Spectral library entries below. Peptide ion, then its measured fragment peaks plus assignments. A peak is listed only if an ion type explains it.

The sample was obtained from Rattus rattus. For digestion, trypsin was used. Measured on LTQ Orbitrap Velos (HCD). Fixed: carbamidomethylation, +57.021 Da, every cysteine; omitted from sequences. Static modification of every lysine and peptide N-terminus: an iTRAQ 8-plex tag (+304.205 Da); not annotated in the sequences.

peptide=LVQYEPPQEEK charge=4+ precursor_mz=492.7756
m/z 101.071 y 10 annotation imm. Q
m/z 102.055 y 27 annotation imm. E
m/z 136.076 y 36 annotation imm. Y
m/z 305.209 y 19 annotation cleaved tag
m/z 323.172 y 12 annotation internal PPQ
m/z 390.297 y 12 annotation a1
m/z 418.294 y 100 annotation b1
m/z 451.315 y 44 annotation y1
m/z 452.216 y 10 annotation internal EPPQ
m/z 467.758 y 13 annotation y5^2+
m/z 516.285 y 34 annotation y6^2+
m/z 517.362 y 30 annotation b2
m/z 562.349 y 10 annotation y2-H2O
m/z 580.356 y 14 annotation y2
m/z 645.421 y 25 annotation b3
m/z 691.392 y 5 annotation y3-H2O
m/z 709.403 y 12 annotation y3
m/z 808.489 y 7 annotation b4
m/z 934.516 y 7 annotation y5
m/z 937.526 y 9 annotation b5
Posterior probability: 99%

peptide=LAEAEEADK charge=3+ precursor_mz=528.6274
m/z 102.055 y 63 annotation imm. E
m/z 173.092 y 18 annotation internal AE-CO
m/z 183.076 y 9 annotation internal AE-H2O
m/z 201.087 y 33 annotation internal AE
m/z 231.098 y 5 annotation internal EE-CO
m/z 241.082 y 17 annotation internal EE-H2O
m/z 259.092 y 7 annotation internal EE
m/z 305.209 y 22 annotation cleaved tag
m/z 312.118 y 7 annotation internal EAE-H2O
m/z 330.125 y 4 annotation internal EAE
m/z 390.298 y 15 annotation a1
m/z 418.294 y 100 annotation b1
m/z 451.315 y 53 annotation y1
m/z 461.337 y 7 annotation a2
m/z 489.331 y 65 annotation b2
m/z 566.342 y 33 annotation y2
m/z 590.379 y 14 annotation a3
m/z 618.373 y 98 annotation b3
m/z 637.378 y 16 annotation y3
m/z 661.417 y 7 annotation a4
m/z 689.410 y 39 annotation b4
m/z 766.422 y 4 annotation y4
m/z 790.458 y 6 annotation a5
m/z 818.454 y 23 annotation b5
m/z 947.496 y 4 annotation b6
Posterior probability: 99%

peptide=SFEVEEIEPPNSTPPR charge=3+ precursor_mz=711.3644
m/z 102.055 y 36 annotation imm. E
m/z 175.118 y 23 annotation y1
m/z 212.103 y 11 annotation internal PN
m/z 215.140 y 9 annotation internal EI-CO
m/z 229.118 y 11 annotation internal EV
m/z 241.082 y 7 annotation internal EE-H2O
m/z 243.132 y 7 annotation internal EI
m/z 259.093 y 15 annotation internal EE
m/z 305.211 y 12 annotation cleaved tag
m/z 309.155 y 16 annotation internal PPN
m/z 352.198 y 12 annotation y3-NH3
m/z 369.224 y 46 annotation y3
m/z 375.697 y 8 annotation y7-H2O^2+
m/z 384.703 y 16 annotation y7^2+
m/z 392.241 y 19 annotation b1
m/z 424.227 y 8 annotation y8-H2O^2+
m/z 433.230 y 57 annotation y8^2+
m/z 452.262 y 9 annotation y4-H2O
m/z 497.241 y 9 annotation internal PPNST
m/z 539.303 y 18 annotation b2
m/z 557.298 y 9 annotation y5
m/z 640.351 y 8 annotation a3
m/z 668.352 y 78 annotation b3
m/z 671.348 y 16 annotation y6
m/z 767.422 y 43 annotation b4
m/z 768.409 y 44 annotation y7
m/z 847.435 y 13 annotation y8-H2O
m/z 865.453 y 100 annotation y8
m/z 896.463 y 47 annotation b5
m/z 994.496 y 16 annotation y9
m/z 997.513 y 7 annotation a6
m/z 1025.506 y 64 annotation b6
m/z 1138.594 y 14 annotation b7
m/z 1139.583 y 14 annotation b7 iso1
m/z 1267.631 y 20 annotation b8
m/z 1268.635 y 25 annotation b8 iso1
Posterior probability: 99%

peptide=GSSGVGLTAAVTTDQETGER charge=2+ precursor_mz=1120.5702
m/z 112.087 y 9 annotation imm. R-NH3
m/z 158.092 y 22 annotation y1-NH3
m/z 159.077 y 10 annotation internal TG
m/z 175.119 y 80 annotation y1
m/z 187.072 y 14 annotation internal GE
m/z 244.093 y 11 annotation internal DQ
m/z 244.129 y 12 annotation internal SGV
m/z 254.150 y 13 annotation internal GLT-H2O
m/z 258.109 y 9 annotation internal QE
m/z 272.160 y 9 annotation internal GLT
m/z 288.119 y 10 annotation internal ETG
m/z 305.209 y 11 annotation cleaved tag
m/z 344.157 y 13 annotation y3-NH3
m/z 361.184 y 17 annotation y3
m/z 362.231 y 100 annotation b1
m/z 373.128 y 10 annotation internal DQE
m/z 421.268 y 34 annotation a2
m/z 431.252 y 28 annotation b2-H2O
m/z 445.203 y 22 annotation y4-NH3
m/z 449.263 y 38 annotation b2
m/z 462.231 y 62 annotation y4
m/z 508.300 y 22 annotation a3
m/z 518.285 y 22 annotation b3-H2O
m/z 536.295 y 30 annotation b3
m/z 565.321 y 15 annotation a4
m/z 575.305 y 32 annotation b4-H2O
m/z 591.274 y 10 annotation y5
m/z 593.317 y 81 annotation b4
m/z 664.391 y 48 annotation a5
m/z 692.385 y 43 annotation b5
m/z 701.321 y 21 annotation y6-H2O
m/z 702.309 y 27 annotation y6-NH3
m/z 719.332 y 99 annotation y6
m/z 749.408 y 57 annotation b6
m/z 834.489 y 13 annotation a7
m/z 862.490 y 17 annotation b7
m/z 945.527 y 9 annotation b8-H2O
m/z 1036.453 y 9 annotation y9
Posterior probability: 99%

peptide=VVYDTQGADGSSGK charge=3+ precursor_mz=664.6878
m/z 101.071 y 11 annotation imm. Q
m/z 129.066 y 9 annotation internal GA
m/z 136.076 y 18 annotation imm. Y
m/z 145.061 y 5 annotation internal GS
m/z 186.088 y 6 annotation internal QG
m/z 199.072 y 5 annotation internal DT-H2O
m/z 212.103 y 5 annotation internal TQ-H2O
m/z 217.082 y 6 annotation internal DT
m/z 230.113 y 10 annotation internal TQ
m/z 244.093 y 8 annotation internal GAD
m/z 279.097 y 12 annotation internal YD
m/z 287.135 y 5 annotation internal TQG
m/z 305.209 y 17 annotation cleaved tag
m/z 376.283 y 10 annotation a1
m/z 378.165 y 6 annotation internal VYD
m/z 404.278 y 97 annotation b1
m/z 451.315 y 31 annotation y1
m/z 475.351 y 7 annotation a2
m/z 503.346 y 100 annotation b2
m/z 508.336 y 53 annotation y2
m/z 595.368 y 45 annotation y3
m/z 638.415 y 6 annotation a3
m/z 666.410 y 32 annotation b3
m/z 682.401 y 17 annotation y4
m/z 721.411 y 5 annotation y5-H2O
m/z 739.422 y 28 annotation y5
m/z 781.437 y 58 annotation b4
m/z 836.439 y 5 annotation y6-H2O
m/z 854.449 y 22 annotation y6
m/z 864.473 y 11 annotation b5-H2O
m/z 882.486 y 14 annotation b5
m/z 982.508 y 10 annotation y8
m/z 1010.542 y 8 annotation b6
m/z 1067.565 y 8 annotation b7
Posterior probability: 99%

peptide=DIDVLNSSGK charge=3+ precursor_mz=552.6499
m/z 147.077 y 2 annotation internal SS-CO
m/z 157.061 y 3 annotation internal SS-H2O
m/z 174.087 y 2 annotation internal NS-CO
m/z 175.071 y 1 annotation internal SS
m/z 184.072 y 2 annotation internal NS-H2O
m/z 202.082 y 4 annotation internal NS
m/z 228.134 y 4 annotation internal LN
m/z 229.119 y 2 annotation internal ID
m/z 305.209 y 4 annotation cleaved tag
m/z 332.699 y 1 annotation y4-H2O^2+
m/z 389.720 y 1 annotation y5-H2O^2+
m/z 420.236 y 26 annotation b1
m/z 451.315 y 10 annotation y1
m/z 505.326 y 1 annotation a2
m/z 508.336 y 28 annotation y2
m/z 533.320 y 9 annotation b2
m/z 577.360 y 2 annotation y3-H2O
m/z 595.368 y 16 annotation y3
m/z 630.336 y 1 annotation b3-H2O
m/z 648.347 y 100 annotation b3
m/z 664.390 y 2 annotation y4-H2O
m/z 682.400 y 11 annotation y4
m/z 719.422 y 6 annotation a4
m/z 747.415 y 46 annotation b4
m/z 778.433 y 3 annotation y5-H2O
m/z 779.420 y 5 annotation y5-NH3
m/z 796.443 y 7 annotation y5
m/z 832.506 y 1 annotation a5
m/z 860.500 y 10 annotation b5
m/z 892.502 y 1 annotation y6-NH3
m/z 974.543 y 2 annotation b6
Posterior probability: 99%